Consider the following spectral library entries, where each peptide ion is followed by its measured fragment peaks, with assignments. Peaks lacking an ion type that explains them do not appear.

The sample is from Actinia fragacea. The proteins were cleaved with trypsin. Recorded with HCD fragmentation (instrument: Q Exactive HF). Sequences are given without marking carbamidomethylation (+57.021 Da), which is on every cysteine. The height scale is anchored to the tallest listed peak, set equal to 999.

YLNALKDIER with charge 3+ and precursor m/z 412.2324
102.056	34	immonium E
136.076	999	immonium Y
157.134	45	internal-AL-CO
158.093	119	y1-NH3
175.119	128	y1
185.129	33	internal-AL
186.088	122	internal-NA
200.140	36	internal-LN-CO
201.124	83	internal-DI-CO
228.135	91	internal-LN
229.119	44	internal-DI
242.186	18	internal-LK
249.160	252	a2
277.155	35	b2
299.172	178	internal-LNA
304.162	37	y2
330.688	50	y5²⁺
387.230	26	y6²⁺
391.198	31	b3
417.245	119	y3
422.749	80	y7²⁺
471.257	44	y8-NH3²⁺
479.770	121	y8²⁺
527.798	22	y9-NH3²⁺
532.273	264	y4
536.312	111	y9²⁺
660.368	291	y5
773.451	148	y6
844.487	77	y7
Assignment confidence: 99%

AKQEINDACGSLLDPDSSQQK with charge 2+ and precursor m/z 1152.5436
129.103	77	y1-H2O
200.139	98	b2
258.144	69	y2-NH3
328.197	61	b3
386.203	58	y3-NH3
457.239	75	b4
490.262	77	y4
515.209	42	internal-PDSSQ
570.323	90	b5
577.293	243	y5
684.368	62	b6
771.355	62	y7-H2O
772.342	76	y7-NH3
789.374	999	y7
799.391	129	b7
870.431	50	b8
904.398	261	y8
1017.481	73	y9
1052.981	48	y19²⁺
1087.476	55	b10
1130.557	85	y10
1144.028	78	p-NH3²⁺
1274.613	143	y12
1287.595	101	b12
1400.676	130	b13
1434.647	55	y13
1505.688	90	y14
1515.707	368	b14
1727.774	41	b16
1734.744	116	y16
Assignment confidence: 99%